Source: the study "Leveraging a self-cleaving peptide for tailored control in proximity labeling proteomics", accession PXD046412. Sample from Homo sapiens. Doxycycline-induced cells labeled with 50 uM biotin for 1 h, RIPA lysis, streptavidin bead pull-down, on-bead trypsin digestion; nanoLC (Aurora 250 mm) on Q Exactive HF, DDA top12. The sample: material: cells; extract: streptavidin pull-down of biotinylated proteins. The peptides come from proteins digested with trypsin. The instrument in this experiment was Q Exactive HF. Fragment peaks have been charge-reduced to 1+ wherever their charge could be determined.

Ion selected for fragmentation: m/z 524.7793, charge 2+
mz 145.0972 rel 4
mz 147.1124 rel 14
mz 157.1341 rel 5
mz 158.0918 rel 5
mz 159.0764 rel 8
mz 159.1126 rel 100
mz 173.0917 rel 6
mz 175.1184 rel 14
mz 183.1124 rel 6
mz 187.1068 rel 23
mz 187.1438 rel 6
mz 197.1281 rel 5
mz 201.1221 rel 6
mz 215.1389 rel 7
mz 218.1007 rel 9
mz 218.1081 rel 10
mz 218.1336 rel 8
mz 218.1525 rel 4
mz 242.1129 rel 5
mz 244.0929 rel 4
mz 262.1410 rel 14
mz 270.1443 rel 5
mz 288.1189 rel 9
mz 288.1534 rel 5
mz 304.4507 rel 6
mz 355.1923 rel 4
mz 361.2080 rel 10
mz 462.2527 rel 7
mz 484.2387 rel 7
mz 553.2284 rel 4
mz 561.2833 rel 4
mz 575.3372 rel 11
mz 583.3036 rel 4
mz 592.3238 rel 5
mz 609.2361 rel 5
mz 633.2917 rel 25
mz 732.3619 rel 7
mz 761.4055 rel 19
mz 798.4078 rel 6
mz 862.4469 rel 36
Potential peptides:
  SVTGELTVDK [99%]
Modifications: none
Formula: C44H77N11O18
Calculated monoisotopic mass: 1047.5448 Da
Share of listed intensity explained: 66%
Bond coverage: 7 of 9
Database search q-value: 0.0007
Species: Homo sapiens
Cleavage: one end was not made by the enzyme
What each peak is: y1 +K (147.1124); y2 +D (262.1410); y3 +V (361.2080); y4 +T (462.2527); y5 +L (575.3372); y7 +GE (761.4055); y8 +T (862.4469); b2 +SV (187.1068); b3 +T (288.1534); b3-H2O (270.1443); a2 (159.1126); internal-TG (159.0764); internal-VT-H2O (183.1124); internal-LT-CO (187.1438); internal-LT-H2O (197.1281); internal-VT (201.1221); internal-LT (215.1389); internal-TGE (288.1189)